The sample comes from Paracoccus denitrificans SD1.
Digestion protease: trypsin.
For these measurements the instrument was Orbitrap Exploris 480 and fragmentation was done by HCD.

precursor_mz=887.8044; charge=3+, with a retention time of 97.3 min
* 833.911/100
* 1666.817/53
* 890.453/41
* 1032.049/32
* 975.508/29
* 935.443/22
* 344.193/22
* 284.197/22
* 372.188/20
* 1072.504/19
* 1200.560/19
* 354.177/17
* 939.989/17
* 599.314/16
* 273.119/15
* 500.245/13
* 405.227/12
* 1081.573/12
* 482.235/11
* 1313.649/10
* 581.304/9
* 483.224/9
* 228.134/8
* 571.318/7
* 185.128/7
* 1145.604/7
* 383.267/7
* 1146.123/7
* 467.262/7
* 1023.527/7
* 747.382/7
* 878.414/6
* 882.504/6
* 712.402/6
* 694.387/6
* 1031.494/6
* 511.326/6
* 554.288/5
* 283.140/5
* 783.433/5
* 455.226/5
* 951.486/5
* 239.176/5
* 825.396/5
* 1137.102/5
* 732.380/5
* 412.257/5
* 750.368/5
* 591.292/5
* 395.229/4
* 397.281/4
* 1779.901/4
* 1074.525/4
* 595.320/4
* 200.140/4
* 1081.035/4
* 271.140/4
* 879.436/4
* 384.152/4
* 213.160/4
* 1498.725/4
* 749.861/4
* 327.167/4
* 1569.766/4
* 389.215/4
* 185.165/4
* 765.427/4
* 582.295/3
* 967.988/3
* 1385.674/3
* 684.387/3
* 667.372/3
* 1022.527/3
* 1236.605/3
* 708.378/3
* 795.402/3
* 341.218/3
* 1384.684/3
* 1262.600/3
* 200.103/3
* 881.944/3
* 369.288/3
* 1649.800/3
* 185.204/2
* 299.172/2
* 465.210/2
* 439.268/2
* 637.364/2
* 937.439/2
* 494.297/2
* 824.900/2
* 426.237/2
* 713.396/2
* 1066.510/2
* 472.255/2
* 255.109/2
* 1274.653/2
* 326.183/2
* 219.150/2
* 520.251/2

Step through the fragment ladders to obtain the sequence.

Precursor m/z 887.8044, charge 3+, neutral mass 2660.391 Da.

y series, C-terminal end first, starting from the mass of water plus a proton (19.018):
y? 405.227: +386.209 = a stretch of undetermined residues
y? 520.251: +115.024 = D
y? 591.292: +71.041 = A
y? 747.382: +156.090 = possibly R, or G + V (order not shown)
y? 878.414: +131.032 = M
y? 935.443: +57.029 = G
y? 1072.504: +137.061 = H
y? 1200.560: +128.056 = Q
y? 1313.649: +113.089 = L/I
y? 1384.684: +71.035 = A
y? 1498.725: +114.041 = N
y? 1569.766: +71.041 = A
y? 1666.817: +97.051 = P
y? 1779.901: +113.084 = L/I
Gap between the last y ion and the whole peptide (MH+): 881.50 = a stretch of undetermined residues

With a proton (1.007) as the starting point, the b ladder from the N-terminus reads:
b? 273.119: +272.112 = a stretch of undetermined residues
b? 372.188: +99.069 = V
b? 500.245: +128.057 = Q
b? 599.314: +99.069 = V
b? 712.402: +113.088 = L/I
b? 783.433: +71.031 = A
b? 882.504: +99.071 = V

Reading, N- to C-terminus: [272.112]VQVLAVLPANALQHGM[156.090]AD[386.209] (unresolved stretches are given as masses). L is written for L/I.

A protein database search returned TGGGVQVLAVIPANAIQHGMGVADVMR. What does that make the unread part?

The gap of 272.112 is TGGG, calculated 272.112.
The gap of 156.090 is GV, calculated 156.090.
The gap of 386.209 is VMR, calculated 386.210.
Peptide mass: 2660.389 Da (calculated).

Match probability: 0.99
Annotated peaks: y(16) 2+ at 833.911 | y(16) at 1666.817 | y(17) 2+ at 890.453 | y(20) 2+ at 1032.049 | y(19) 2+ at 975.508 | y(9) at 935.443 | a(5) at 344.193 | int(VLA) at 284.197 | b(5) at 372.188 | y(10) at 1072.504 | y(11) at 1200.560 | b(5)-H2O at 354.177 | y(18) 2+ at 939.989 | b(7) at 599.314 | b(4) at 273.119 | b(6) at 500.245 | y(3) at 405.227 | y(21) 2+ at 1081.573 | b(6)-H2O at 482.235 | y(12) at 1313.649 | b(7)-H2O at 581.304 | b(6)-NH3 at 483.224 | int(VQ) at 228.134 | a(7) at 571.318 | int(LA) at 185.128 | y(22) 2+ at 1145.604 | int(VLAV) at 383.267 | int(PANAI) at 467.262 | y(20)-NH3 2+ at 1023.527 | y(7) at 747.382 | y(8) at 878.414 | b(10) at 882.504 | b(8) at 712.402 | b(8)-H2O at 694.387 | int(PAN) at 283.140 | b(9) at 783.433 | y(16)-NH3 2+ at 825.396 | y(22)-NH3 2+ at 1137.102 | int(QVLA) at 412.257 | y(14) 2+ isotope at 750.368 | y(5) at 591.292 | int(LAVI) at 397.281 | y(17) at 1779.901 | int(PANAIQ) at 595.320 | int(VQ-CO) at 200.140 | int(GGGV) at 271.140 | int(VL) at 213.160 | y(14) at 1498.725 | y(14) 2+ at 749.861 | y(15) at 1569.766 | int(VL-CO) at 185.165 | b(9)-H2O at 765.427 | int(QVL) at 341.218 | y(13) at 1384.684 | y(17)-NH3 2+ at 881.944 | y(16)-NH3 at 1649.800 | int(NAI) at 299.172 | y(16)-H2O 2+ at 824.900 | a(6) at 472.255 | b(4)-H2O at 255.109 | y(4) at 520.251